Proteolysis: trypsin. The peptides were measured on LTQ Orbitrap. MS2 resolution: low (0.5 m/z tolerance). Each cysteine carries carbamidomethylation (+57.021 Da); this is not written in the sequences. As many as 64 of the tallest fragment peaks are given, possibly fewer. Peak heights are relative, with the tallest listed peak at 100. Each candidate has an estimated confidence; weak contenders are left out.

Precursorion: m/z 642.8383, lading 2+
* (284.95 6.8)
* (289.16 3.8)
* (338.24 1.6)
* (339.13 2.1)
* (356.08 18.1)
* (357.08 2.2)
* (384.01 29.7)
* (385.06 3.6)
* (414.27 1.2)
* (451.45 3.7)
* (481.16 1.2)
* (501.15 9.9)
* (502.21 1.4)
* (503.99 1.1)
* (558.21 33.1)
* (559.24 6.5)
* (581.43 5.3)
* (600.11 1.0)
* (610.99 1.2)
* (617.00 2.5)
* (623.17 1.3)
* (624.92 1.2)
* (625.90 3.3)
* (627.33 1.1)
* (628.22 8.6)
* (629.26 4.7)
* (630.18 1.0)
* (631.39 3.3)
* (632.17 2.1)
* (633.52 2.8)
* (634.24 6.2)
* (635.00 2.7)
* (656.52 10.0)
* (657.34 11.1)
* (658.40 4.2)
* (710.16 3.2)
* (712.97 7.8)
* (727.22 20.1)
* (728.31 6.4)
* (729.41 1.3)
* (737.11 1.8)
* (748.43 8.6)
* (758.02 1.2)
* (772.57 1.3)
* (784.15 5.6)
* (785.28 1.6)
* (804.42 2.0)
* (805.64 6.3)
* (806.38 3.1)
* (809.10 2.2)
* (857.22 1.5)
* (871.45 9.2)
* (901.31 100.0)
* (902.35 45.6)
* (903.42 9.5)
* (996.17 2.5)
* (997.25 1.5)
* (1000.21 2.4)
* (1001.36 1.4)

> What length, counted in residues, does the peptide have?
It contains 12 residues.

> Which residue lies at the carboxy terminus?
Arginine, symbol R.

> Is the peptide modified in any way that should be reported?
Nope.

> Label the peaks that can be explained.
y2 (289.16); y4 (501.15); y5 (558.21); y6 (657.34); y7 (804.42); y8 (901.31); b3 (284.95); b4 (384.01); b6 (628.22); b7 (727.22); b8 (784.15); b7-NH3 (710.16); a4 (356.08); b4 13C (385.06); y4 13C (502.21); y5 13C (559.24); y6 13C (658.40); b7 13C (728.31); b8 13C (785.28); y8 13C (902.35)

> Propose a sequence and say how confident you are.
#1 GLNVPFVGPDNR - 99%